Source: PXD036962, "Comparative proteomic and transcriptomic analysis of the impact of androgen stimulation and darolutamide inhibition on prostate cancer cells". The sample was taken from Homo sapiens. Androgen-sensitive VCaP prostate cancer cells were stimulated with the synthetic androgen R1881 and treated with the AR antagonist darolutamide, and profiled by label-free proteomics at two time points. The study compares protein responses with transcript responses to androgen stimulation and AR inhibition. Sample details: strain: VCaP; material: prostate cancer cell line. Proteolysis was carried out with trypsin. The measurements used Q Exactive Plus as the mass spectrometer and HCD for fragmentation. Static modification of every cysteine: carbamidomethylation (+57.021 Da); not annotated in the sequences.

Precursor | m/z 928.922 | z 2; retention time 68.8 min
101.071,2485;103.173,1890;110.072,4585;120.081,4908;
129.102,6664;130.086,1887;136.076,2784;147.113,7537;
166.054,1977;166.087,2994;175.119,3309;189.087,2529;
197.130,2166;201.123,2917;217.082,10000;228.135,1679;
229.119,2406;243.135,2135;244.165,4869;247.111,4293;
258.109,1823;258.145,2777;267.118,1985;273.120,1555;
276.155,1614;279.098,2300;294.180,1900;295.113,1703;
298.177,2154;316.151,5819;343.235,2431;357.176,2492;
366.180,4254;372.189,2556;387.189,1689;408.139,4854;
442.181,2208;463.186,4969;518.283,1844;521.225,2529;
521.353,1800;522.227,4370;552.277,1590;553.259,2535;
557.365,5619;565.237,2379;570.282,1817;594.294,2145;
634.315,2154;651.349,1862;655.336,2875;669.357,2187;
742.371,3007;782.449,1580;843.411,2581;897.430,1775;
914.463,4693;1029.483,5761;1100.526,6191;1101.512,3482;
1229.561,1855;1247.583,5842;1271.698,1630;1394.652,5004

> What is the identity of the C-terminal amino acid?
It is lysine (K).

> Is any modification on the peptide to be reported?
Yes. Mods: oxidation on M4.

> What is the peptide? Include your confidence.
  SEVM[+15.9949]FFADATSHLEEK, confident

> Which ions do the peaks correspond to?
{"147.113": "y_1", "276.155": "y_2", "518.283": "y_4", "655.336": "y_5", "742.371": "y_6", "843.411": "y_7", "914.463": "y_8", "1029.483": "y_9", "1100.526": "y_10", "1247.583": "y_11", "1394.652": "y_12", "217.082": "b_2", "316.151": "b_3", "463.186": "b_4", "129.102": "y_1-H2O", "130.086": "y_1-NH3", "258.145": "y_2-H2O", "387.189": "y_3-H2O", "897.430": "y_8-NH3", "189.087": "a_2", "201.123": "int EV-CO", "229.119": "int EV", "243.135": "int LE", "247.111": "int VM[+15.9949]", "258.109": "int ADA", "267.118": "int M[+15.9949]F-CO", "295.113": "int M[+15.9949]F", "366.180": "int FFA", "442.181": "int M[+15.9949]FF", "110.072": "imm(H)", "120.081": "imm(F)"}